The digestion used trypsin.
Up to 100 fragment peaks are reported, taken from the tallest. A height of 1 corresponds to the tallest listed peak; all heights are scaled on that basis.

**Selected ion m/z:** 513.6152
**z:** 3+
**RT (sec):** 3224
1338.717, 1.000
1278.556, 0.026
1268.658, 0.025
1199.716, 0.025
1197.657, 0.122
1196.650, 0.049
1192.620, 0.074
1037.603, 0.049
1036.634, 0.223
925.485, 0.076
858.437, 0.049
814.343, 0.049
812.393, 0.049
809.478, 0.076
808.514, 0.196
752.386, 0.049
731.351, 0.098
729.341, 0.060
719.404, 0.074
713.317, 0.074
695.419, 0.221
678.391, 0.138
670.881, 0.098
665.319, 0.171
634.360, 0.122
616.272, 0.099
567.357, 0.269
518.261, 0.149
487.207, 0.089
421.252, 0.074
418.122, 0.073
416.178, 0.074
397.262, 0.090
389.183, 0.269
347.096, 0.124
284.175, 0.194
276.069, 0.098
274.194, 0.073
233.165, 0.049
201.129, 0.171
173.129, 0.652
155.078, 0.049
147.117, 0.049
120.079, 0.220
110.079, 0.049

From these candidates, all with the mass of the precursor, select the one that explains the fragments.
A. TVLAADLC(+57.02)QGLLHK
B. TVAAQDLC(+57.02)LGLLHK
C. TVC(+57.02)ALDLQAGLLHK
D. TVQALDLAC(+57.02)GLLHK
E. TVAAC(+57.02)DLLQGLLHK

Choice E (TVAAC(+57.02)DLLQGLLHK). b and y ions matched in the spectrum: 6 for A, 6 for B, 5 for C, 5 for D and 10 for E.

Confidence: 0.99
Peak identities:
147.117 y1
173.129 a2
201.129 b2
276.069 internal-C(+57.02)D
284.175 y2
397.262 y3
567.357 y5
634.360 y11++
678.391 y6-NH3
695.419 y6
713.317 b7-H2O
719.404 y13++
731.351 b7
808.514 y7
1036.634 y9
1196.650 y10
1338.717 y12